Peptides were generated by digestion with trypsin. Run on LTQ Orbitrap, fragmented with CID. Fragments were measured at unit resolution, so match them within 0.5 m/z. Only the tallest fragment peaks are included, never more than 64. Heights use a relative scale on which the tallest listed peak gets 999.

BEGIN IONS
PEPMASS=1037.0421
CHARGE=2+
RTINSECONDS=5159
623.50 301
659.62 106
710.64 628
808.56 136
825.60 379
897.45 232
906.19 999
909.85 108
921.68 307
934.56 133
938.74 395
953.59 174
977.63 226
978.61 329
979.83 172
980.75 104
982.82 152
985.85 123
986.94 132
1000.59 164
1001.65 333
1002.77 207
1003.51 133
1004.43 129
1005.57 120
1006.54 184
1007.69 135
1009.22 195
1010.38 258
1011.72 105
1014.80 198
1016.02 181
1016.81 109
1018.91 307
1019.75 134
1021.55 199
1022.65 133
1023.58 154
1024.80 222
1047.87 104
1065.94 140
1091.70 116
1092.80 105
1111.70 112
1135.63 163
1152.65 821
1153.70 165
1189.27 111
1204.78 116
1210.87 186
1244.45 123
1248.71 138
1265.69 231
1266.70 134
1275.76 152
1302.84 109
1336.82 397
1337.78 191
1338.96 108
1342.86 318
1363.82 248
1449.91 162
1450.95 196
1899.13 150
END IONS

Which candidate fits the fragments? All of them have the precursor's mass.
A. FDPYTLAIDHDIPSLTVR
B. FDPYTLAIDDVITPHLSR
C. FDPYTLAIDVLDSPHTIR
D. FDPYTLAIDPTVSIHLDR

Candidate C, FDPYTLAIDVLDSPHTIR. Matches (b and y ions) = 8 for A, 10 for B, 16 for C and 8 for D.

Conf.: strong, 90%
Assigned peaks: 623.50 = y5; 710.64 = y6; 808.56 = b7; 825.60 = y7; 906.19 = y16(2+); 921.68 = b8; 938.74 = y8; 1135.63 = b10; 1152.65 = y10; 1153.70 = y10+i; 1248.71 = b11; 1265.69 = y11; 1266.70 = y11+i; 1336.82 = y12; 1337.78 = y12+i; 1363.82 = b12; 1449.91 = y13; 1450.95 = b13; 1899.13 = b17